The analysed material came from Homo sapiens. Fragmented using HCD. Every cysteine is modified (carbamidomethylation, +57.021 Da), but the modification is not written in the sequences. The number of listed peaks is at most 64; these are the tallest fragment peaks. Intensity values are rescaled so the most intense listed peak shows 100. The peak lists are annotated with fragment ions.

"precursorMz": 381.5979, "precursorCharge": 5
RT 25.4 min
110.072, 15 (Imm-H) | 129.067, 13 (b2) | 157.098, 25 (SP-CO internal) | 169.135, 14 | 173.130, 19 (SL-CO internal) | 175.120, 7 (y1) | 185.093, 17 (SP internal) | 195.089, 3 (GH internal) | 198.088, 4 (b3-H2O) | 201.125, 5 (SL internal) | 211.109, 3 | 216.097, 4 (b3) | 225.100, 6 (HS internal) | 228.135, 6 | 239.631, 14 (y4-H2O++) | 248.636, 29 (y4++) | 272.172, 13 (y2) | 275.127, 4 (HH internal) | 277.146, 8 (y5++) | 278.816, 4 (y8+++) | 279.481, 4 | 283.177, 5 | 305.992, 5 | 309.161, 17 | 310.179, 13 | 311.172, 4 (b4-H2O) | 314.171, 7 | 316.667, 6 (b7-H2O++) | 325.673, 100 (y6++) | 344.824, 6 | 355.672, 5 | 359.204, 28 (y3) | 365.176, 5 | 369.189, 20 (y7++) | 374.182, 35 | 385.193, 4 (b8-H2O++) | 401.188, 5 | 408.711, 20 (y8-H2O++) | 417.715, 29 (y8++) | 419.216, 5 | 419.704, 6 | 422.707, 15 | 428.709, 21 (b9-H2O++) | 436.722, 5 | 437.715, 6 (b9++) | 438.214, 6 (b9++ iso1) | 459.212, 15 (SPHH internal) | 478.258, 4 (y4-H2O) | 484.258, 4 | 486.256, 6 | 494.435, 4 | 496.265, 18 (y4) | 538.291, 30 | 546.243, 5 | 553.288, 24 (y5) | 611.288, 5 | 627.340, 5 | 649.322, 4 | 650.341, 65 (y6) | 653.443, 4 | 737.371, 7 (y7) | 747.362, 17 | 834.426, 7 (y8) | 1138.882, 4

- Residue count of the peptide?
  19 residues long.

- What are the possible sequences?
  1) AGSLSPHHSPVPSPGHSPR: 0.99

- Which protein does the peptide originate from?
  Nuclear factor of activated T-cells, cytoplasmic 3 (NFATC3, Q12968), residues 284 to 302.

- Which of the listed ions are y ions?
  y1, y2, y3, y4, y5, y6, y7 and y8.